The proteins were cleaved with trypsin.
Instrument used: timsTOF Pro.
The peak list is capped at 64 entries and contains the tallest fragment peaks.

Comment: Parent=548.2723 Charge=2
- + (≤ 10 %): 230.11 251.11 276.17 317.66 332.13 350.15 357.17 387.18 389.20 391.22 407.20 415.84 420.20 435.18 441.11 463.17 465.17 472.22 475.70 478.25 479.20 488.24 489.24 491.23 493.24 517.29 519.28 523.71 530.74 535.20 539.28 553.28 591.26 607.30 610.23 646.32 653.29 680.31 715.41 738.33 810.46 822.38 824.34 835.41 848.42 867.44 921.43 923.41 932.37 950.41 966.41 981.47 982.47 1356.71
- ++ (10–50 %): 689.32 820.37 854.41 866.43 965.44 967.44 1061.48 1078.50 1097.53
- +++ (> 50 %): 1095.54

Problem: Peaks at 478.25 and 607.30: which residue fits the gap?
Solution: gap=129.05; residue=glutamate (E); residue mass=129.04

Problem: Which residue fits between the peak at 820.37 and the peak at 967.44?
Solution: The gap is 147.07, which matches phenylalanine (F), residue mass 147.07.

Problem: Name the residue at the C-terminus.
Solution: Asparagine, N.

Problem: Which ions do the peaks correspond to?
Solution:
230.11 → y(2) +PN
489.24 → y(4) +MK
689.32 → y(6) +AE
820.37 → y(7) +M
967.44 → y(8) +F
276.17 → b(2) +KF
478.25 → b(4) +MA
607.30 → b(5) +E
738.33 → b(6) +M
866.43 → b(7) +K
472.22 → y(4)-NH3
950.41 → y(8)-NH3
389.20 → b(3)-H2O
848.42 → b(7)-H2O
1095.54 → precursor
332.13 → MAE internal
350.15 → FMA internal
463.17 → MAEM internal
479.20 → FMAE internal

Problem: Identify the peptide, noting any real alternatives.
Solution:
1. KFMAEMKPN (0.99)

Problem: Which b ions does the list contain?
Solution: b2, b4, b5, b6 and b7.

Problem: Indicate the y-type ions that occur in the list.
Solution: y2, y4, y6, y7 and y8.